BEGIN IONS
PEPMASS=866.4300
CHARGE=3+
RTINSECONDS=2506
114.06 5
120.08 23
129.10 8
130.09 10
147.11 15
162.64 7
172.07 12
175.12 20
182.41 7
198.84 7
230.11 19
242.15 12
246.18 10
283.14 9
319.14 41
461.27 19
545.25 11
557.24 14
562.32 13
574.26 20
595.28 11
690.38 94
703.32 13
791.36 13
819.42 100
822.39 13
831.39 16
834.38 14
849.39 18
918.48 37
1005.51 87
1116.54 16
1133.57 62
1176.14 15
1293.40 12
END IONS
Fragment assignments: y1 +K = 147.11, y2 +V = 246.18, y5 +GSA = 461.27, y6 +T = 562.32, y8 +GA = 690.38, y9 +E = 819.42, y10 +V = 918.48, y11 +S = 1005.51, b2 +NG = 172.07, b3 +F = 319.14, b8 = 791.36, b11 +TQL = 1133.57, y1-18 = 129.10, y1-17 = 130.09, b6-18 = 574.26, b11-17 = 1116.54, internal-TQ = 230.11, internal-QL = 242.15, immonium F = 120.08
Peptide call: NGFSSVQATQLQTTQSVEGATGSAVK isolated at M+1 [70%]; NGFSSVQATQLQ[+0.9840]TTQSVEGATGSAVK [15%]
The 1 Da shift has two readings: isotope or deamidation.
Source protein: Ubiquitin-associated protein 2-like (UBAP2L, Q14157)
Species: Homo sapiens

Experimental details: The sample was sourced from Homo sapiens. The digesting enzyme was trypsin. Note that fragmentation was by HCD.